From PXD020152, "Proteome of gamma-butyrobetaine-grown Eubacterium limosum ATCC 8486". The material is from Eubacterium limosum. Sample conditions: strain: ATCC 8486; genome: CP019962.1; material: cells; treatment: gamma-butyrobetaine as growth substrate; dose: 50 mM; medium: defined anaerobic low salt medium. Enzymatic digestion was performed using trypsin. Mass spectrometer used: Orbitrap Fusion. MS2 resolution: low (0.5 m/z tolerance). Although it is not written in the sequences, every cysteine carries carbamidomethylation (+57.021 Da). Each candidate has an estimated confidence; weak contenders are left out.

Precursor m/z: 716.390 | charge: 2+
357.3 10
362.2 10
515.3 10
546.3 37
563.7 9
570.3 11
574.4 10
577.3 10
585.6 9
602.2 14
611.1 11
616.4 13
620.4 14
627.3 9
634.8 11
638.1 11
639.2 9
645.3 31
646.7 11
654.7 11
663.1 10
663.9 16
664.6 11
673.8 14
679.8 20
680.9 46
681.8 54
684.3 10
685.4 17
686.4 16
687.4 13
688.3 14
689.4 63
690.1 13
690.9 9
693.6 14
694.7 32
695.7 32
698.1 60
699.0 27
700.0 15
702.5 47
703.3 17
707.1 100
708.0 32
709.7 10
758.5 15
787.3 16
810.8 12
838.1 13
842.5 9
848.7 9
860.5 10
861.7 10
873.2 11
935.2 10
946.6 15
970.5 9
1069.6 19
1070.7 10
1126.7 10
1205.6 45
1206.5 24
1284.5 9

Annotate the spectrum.
ion	m/z
y4+	546.3
y5-H2O+	627.3
y5+	645.3
parent-H2O++	707.1
y6+	758.5
b8+	787.3
y8+	946.6
y11+	1205.6
y11+ isotope	1206.5

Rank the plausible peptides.
LIGSDSTLVEIER - 99%

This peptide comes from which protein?
Type I phosphodiesterase / nucleotide pyrophosphatase (B2M23_18455, A0AAC9W4Y8), residues 224 to 236.